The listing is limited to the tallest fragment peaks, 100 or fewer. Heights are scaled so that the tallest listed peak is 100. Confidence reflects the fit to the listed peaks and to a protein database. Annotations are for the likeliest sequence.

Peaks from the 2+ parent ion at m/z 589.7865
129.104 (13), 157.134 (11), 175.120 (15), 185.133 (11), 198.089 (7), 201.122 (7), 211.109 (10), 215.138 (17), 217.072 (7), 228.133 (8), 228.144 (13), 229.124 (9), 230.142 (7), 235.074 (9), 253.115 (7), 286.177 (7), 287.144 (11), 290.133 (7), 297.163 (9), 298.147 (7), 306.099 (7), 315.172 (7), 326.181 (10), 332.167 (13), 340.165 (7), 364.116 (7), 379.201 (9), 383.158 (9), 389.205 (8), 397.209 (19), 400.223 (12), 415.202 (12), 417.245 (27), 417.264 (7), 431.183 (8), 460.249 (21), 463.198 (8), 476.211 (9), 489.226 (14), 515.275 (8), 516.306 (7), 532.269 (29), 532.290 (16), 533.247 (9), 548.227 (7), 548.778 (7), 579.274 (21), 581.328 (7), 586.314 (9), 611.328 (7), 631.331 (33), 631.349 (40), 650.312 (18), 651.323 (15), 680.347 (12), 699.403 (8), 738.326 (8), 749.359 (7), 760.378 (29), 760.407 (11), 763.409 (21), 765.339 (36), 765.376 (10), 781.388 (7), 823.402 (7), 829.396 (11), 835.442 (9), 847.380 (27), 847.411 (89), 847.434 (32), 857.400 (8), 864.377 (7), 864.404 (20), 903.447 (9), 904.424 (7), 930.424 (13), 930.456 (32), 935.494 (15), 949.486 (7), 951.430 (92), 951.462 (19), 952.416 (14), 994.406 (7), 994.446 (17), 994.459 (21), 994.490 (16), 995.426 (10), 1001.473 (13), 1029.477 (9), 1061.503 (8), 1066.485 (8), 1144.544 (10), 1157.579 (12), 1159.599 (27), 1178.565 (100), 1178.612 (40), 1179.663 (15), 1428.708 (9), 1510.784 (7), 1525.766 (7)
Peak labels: y1 +R = 175.12, y3 +LE = 417.25, y4 +D = 532.27, y5 +V = 631.35, y6 +E = 760.38, y7 +S = 847.41, y8 +M[Oxidation] = 994.45, y9²⁺ +A = 533.25, b3 +LAM[Oxidation] = 332.17, y3-NH3 = 400.22, y7-H2O = 829.40, y7-H2O²⁺ = 415.20, y8-CH4SO = 930.46, y8-NH3²⁺ = 489.23, b8-H2O = 857.40, a2 = 157.13, p = 1178.57, internal M[Oxidation]SE = 364.12
Ranking:
1. LAM[Oxidation]SEVDLER	99%
Modified residues: oxidation on M3 | Calculated mass: 1177.5649 Da | Precursor error: -5.5 ppm | Bonds covered: 8 of 9 | Precursor neutral mass: 1177.558 Da | Residues the ladder does not order: L8-E9

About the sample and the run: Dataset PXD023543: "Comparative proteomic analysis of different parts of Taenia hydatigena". Biological source: Taenia hydatigena. The protein sample was treated with trypsin for digestion. MS used: TripleTOF 5600.